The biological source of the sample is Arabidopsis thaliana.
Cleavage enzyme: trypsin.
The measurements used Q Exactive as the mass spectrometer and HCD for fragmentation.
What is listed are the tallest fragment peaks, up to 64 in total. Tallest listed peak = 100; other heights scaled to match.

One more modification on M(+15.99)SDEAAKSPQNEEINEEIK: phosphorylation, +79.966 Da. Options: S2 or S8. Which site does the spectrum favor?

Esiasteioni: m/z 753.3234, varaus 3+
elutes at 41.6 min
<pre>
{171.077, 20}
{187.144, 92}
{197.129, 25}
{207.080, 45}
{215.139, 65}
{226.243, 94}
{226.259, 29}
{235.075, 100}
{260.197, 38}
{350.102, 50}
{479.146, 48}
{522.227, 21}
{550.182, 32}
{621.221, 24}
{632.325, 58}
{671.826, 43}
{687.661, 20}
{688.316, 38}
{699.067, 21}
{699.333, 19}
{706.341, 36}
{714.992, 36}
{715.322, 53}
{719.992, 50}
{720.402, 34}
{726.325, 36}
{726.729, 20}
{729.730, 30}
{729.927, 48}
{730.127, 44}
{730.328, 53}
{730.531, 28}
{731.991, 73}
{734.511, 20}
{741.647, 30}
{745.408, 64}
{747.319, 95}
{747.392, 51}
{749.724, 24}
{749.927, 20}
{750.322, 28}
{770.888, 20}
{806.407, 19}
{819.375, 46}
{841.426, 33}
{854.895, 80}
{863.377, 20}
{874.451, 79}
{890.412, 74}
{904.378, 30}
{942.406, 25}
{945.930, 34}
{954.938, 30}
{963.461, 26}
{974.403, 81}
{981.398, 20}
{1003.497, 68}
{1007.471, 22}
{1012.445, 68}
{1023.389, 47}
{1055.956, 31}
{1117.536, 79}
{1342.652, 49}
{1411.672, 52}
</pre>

Putting the modification on S8 matches b2 at 235.075, y14(2+) at 854.895 and y15(2+) at 890.412; putting it on S2 does not. M(+15.99)SDEAAKS(+79.97)PQNEEINEEIK, modified at S8.

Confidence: 99%
Peak annotations:
  260.197 y2
  632.325 y5
  745.408 y6
  874.451 y7
  1003.497 y8
  1117.536 y9
  1342.652 y11
  671.826 y11(2+)
  819.375 y13(2+)
  854.895 y14(2+)
  890.412 y15(2+)
  954.938 y16(2+)
  1012.445 y17(2+)
  1055.956 y18(2+)
  235.075 b2
  350.102 b3
  479.146 b4
  550.182 b5
  621.221 b6
  1411.672 y12-H3PO4
  706.341 y12-H3PO4(2+)
  841.426 y15-H3PO4(2+)
  945.930 y16-H2O(2+)
  963.461 y17-H3PO4(2+)
  171.077 b2-CH4SO
  522.227 b10-H3PO4(2+)
  207.080 a2
  731.991 parent-CH4SO(3+)
  747.319 parent-H2O(3+)